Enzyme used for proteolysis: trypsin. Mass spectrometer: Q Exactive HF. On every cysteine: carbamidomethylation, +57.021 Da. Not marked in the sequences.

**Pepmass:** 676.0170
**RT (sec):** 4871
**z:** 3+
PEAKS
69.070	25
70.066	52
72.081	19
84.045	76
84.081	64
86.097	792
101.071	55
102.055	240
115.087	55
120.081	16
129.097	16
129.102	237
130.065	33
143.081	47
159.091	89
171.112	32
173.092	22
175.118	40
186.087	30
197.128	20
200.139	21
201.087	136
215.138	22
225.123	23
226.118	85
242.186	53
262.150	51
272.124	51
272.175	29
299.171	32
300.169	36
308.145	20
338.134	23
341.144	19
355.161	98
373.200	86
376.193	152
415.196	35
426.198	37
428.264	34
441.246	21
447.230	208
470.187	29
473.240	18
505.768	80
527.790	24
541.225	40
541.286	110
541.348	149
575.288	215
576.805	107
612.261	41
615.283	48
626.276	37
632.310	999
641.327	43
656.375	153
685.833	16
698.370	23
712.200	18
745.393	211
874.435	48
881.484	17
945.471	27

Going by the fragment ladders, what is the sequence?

For precursor m/z 676.0170 and charge 3+: neutral mass 2025.029 Da.

y series | from C-terminus | start H2O + H+ (19.018):
y1 175.118: +156.100 = R
y2 262.150: +87.032 = S
y3 376.193: +114.043 = N
y4 447.230: +71.037 = A
y5 575.288: +128.058 = Q
y6 632.310: +57.022 = G
y7 745.393: +113.083 = L/I
y8 874.435: +129.042 = E
y9 945.471: +71.036 = A
Spacing between the final y ion and MH+: 1080.57 = an unresolved gap

Beginning at a proton (1.007), read the b ions from the N-terminus:
b2 242.186: +241.179 = perhaps K + L/I (order unknown)
b3 428.264: +186.078 = W
b4 541.348: +113.084 = L/I
b5 656.375: +115.027 = D
b7 881.484: +225.109 = perhaps P + Q (order unknown)

b 881.484 plus y 945.471 differs from the neutral mass plus two protons by 200.09 = perhaps A + E (order unknown)

These singly charged ions give only part of the sequence: {241.179}WLD{225.109}{200.09}AELGQANSR. Each L may be isoleucine.

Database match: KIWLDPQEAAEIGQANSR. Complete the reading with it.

Gap 241.179 -> KI (241.179)
Gap 225.109 -> PQ (225.111)
Gap 200.09 -> EA (200.080)
Total: 2025.028 Da calculated, 2025.029 Da from the precursor.

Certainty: confident, 99%
Annotation: y(6) 632.310, immonium L/I 86.097, immonium E 102.055, y(5) 575.288, y(7) 745.393, y(4) 447.230, b(5) 656.375, y(3) 376.193, b(4) 541.348, internal EA 201.087, b(9) 2+ 541.286, b(10) 2+ 576.805, internal PQE 355.161, immonium W 159.091, y(7) 2+ 373.200, internal PQ 226.118, b(8) 2+ 505.768, immonium E-H2O 84.045, immonium K-NH3 84.081, internal AA-CO 115.087, immonium Q 101.071, b(2) 242.186, immonium P 70.066, y(2) 262.150, internal EAA 272.124, y(8) 874.435, y(6)-NH3 615.283, internal AA 143.081, b(11) 2+ 641.327, y(1) 175.118, internal PQEA 426.198, internal PQEAAE 626.276, internal IW 300.169, internal WLD 415.196, b(3) 428.264, internal IGQ 299.171, internal IG 171.112, internal GQ 186.087, internal DPQE 470.187, internal IW-CO 272.175, y(9) 945.471, internal EA-CO 173.092, b(7) 2+ 441.246, y(6)-NH3 2+ 308.145, internal DPQ 341.144, y(9) 2+ 473.240, b(7) 881.484, y(13) 2+ 685.833